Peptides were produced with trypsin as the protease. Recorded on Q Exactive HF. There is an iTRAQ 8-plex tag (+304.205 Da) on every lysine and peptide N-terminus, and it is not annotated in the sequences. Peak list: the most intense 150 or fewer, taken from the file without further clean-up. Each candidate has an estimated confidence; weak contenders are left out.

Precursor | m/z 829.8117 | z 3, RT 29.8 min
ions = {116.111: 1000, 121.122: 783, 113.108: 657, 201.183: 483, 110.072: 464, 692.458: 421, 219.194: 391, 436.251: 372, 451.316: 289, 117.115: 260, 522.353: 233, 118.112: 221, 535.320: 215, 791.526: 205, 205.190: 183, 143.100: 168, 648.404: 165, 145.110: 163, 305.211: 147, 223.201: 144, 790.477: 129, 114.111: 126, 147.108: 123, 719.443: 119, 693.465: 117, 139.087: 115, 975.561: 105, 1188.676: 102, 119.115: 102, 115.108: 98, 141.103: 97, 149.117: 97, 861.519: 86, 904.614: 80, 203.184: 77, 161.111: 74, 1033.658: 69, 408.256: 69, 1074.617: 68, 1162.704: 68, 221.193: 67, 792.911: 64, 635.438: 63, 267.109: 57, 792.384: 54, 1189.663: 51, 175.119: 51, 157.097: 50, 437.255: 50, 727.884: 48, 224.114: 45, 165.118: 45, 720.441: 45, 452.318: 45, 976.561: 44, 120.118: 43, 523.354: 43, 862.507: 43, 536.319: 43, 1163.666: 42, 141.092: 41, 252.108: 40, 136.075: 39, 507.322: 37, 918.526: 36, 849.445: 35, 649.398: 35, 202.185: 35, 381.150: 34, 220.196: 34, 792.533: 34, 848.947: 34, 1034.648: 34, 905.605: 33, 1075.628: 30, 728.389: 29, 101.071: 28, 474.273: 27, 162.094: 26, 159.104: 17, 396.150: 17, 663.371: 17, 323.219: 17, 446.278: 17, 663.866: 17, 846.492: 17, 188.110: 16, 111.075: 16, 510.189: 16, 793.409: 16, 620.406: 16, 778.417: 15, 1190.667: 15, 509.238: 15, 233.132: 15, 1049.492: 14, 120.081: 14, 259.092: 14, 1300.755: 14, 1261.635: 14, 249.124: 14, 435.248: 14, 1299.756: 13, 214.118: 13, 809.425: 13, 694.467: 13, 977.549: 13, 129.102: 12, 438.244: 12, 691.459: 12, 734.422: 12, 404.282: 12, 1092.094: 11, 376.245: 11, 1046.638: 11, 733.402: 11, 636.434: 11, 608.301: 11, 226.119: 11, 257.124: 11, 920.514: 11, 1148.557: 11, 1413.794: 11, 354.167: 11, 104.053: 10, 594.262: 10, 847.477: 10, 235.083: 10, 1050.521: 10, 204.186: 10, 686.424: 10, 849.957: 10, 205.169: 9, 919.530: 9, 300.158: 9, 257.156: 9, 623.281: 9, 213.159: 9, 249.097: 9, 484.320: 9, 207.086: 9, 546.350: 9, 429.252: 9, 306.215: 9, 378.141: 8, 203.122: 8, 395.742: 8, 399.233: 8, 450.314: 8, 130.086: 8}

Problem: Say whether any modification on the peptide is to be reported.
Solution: None to report.

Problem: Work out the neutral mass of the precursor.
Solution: Result 2486.413 Da; calc: (m/z − 1.00728) × 3.

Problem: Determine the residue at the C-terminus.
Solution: K = lysine.

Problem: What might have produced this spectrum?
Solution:
1) MVLAAAGGVNHEELVGLAK (confidence 0.99)

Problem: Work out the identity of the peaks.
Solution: 451.316 y1 +K; 522.353 y2 +A; 635.438 y3 +L; 692.458 y4 +G; 791.526 y5 +V; 904.614 y6 +L; 1033.658 y7 +E; 1162.704 y8 +E; 1299.756 y9 +H; 1413.794 y10 +N; 920.514 y16^2; 436.251 b1 +M; 535.320 b2 +V; 648.404 b3 +L; 719.443 b4 +A; 790.477 b5 +A; 861.519 b6 +A; 918.526 b7 +G; 975.561 b8 +G; 1074.617 b9 +V; 1188.676 b10 +N; 663.371 b11^2 +H; 727.884 b12^2 +E; 848.947 b14^2 +EL; 408.256 a1; 507.322 a2; 620.406 a3; 129.102 internal GV-28; 157.097 internal GV; 213.159 internal VL; 214.118 internal VN; 224.114 internal NH-28; 249.097 internal HE-18; 252.108 internal NH; 257.124 internal AAGG; 259.092 internal EE; 267.109 internal HE; 378.141 internal HEE-18; 381.150 internal NHE; 396.150 internal HEE; 509.238 internal HEEL; 510.189 internal NHEE; 104.053 immonium M; 110.072 immonium H; 305.211 whole tag; 113.108 reporter ion; 114.111 reporter ion; 115.108 reporter ion; 116.111 reporter ion; 117.115 reporter ion; 118.112 reporter ion; 119.115 reporter ion; 120.118 reporter ion; 121.122 reporter ion; 111.075 immonium H 13C; 306.215 whole tag 13C; 437.255 b1 13C; 452.318 y1 13C; 523.354 y2 13C; 536.319 b2 13C; 693.465 y4 13C; 694.467 y4 13C2; 720.441 b4 13C; 728.389 b12^2 13C; 792.533 y5 13C; 849.445 b14^2 13C; 919.530 b7 13C; 976.561 b8 13C; 1075.628 b9 13C; 1300.755 y9 13C

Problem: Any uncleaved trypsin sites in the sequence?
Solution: No site was missed.

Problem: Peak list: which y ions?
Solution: y1, y2, y3, y4, y5, y6, y7, y8, y9, y10 and y16.

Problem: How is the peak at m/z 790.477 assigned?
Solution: m/z 790.477, ion b5, the first 5 residues (MVLAA), charge 1+.